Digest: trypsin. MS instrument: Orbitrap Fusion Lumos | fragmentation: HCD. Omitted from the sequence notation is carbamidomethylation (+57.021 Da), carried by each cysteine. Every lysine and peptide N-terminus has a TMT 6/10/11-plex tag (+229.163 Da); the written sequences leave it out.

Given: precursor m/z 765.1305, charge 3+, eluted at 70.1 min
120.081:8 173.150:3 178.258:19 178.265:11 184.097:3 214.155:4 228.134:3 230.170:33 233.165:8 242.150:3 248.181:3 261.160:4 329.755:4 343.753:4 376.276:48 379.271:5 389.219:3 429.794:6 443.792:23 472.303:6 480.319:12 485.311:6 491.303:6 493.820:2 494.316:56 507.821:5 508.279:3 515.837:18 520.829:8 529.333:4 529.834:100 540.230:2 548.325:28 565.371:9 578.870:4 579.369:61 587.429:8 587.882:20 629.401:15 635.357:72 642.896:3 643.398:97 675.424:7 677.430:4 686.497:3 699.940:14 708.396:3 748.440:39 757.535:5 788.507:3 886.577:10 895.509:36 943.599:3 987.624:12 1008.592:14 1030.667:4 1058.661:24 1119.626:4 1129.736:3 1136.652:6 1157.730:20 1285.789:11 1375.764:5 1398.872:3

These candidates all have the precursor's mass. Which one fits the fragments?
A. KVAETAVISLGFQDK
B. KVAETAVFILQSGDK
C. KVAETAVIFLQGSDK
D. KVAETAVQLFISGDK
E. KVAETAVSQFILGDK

Answer: D

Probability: 0.99
Ions assigned:
120.08,F immonium
214.16,int(QL-CO)
228.13,int(VQ)
230.17,intact tag
233.17,int(LF-CO)
242.15,int(QL)
261.16,int(LF)
343.75,b2 2+
376.28,y1
379.27,b3 2+
389.22,int(QLF)
443.79,b4 2+
485.31,b5-H2O 2+
491.30,y2
494.32,b5 2+
520.83,b6-H2O 2+
529.83,b6 2+
548.33,y3
579.37,b7 2+
587.43,b1
635.36,y4
643.40,b8 2+
686.50,b2
699.94,b9 2+
748.44,y5
757.54,b3
886.58,b4
895.51,y6
987.62,b5
1008.59,y7
1030.67,a6
1058.66,b6
1119.63,y8-NH3
1129.74,a7
1136.65,y8
1157.73,b7
1285.79,b8
1398.87,b9